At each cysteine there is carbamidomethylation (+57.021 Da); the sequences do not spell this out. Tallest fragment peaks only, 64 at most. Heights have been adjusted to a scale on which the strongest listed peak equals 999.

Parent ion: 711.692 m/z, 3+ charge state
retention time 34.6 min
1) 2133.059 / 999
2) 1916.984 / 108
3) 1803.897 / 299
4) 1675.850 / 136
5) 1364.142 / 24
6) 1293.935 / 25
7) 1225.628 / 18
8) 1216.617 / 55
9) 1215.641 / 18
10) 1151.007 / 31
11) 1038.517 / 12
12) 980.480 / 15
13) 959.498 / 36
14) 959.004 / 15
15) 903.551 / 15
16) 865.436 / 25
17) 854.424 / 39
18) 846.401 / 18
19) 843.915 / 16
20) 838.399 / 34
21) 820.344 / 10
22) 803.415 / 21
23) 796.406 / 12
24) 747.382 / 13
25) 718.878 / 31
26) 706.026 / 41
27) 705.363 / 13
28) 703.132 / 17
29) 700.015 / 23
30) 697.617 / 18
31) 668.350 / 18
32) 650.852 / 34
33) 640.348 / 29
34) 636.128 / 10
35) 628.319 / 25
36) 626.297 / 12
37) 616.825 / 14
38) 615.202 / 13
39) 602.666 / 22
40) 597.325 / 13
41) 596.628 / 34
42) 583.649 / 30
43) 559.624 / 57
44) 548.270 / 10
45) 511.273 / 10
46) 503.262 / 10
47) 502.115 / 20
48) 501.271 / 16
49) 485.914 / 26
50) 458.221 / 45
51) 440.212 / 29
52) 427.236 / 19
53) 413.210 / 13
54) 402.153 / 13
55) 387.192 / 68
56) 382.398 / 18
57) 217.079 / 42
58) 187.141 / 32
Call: TDLGAQETCRTIVEAEALR, probability 0.60 / other, probability 0.40
Neutral mass: 2132.054 Da
Fragment ions: 217.079: b2+ | 387.192: b4+ | 440.212: b5-H2O+ | 458.221: b5+ | 706.026: parent-NH3+++ | 865.436: y15-NH3++ | 959.004: y17++ | 1675.850: y14+ | 1803.897: y16+ | 1916.984: y17+ | 2133.059: parent+

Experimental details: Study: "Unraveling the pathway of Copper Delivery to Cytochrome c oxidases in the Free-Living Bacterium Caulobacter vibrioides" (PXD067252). Sample source (organism): Caulobacter vibrioides NA1000. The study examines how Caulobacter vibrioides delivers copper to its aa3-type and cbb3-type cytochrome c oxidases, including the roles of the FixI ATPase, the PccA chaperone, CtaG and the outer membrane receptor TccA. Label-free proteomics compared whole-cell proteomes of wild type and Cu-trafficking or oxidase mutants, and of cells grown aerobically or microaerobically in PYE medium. Sample details: strain: NA1000; material: whole cells. Digested with trypsin. What were the spectra measured on? timsTOF Pro.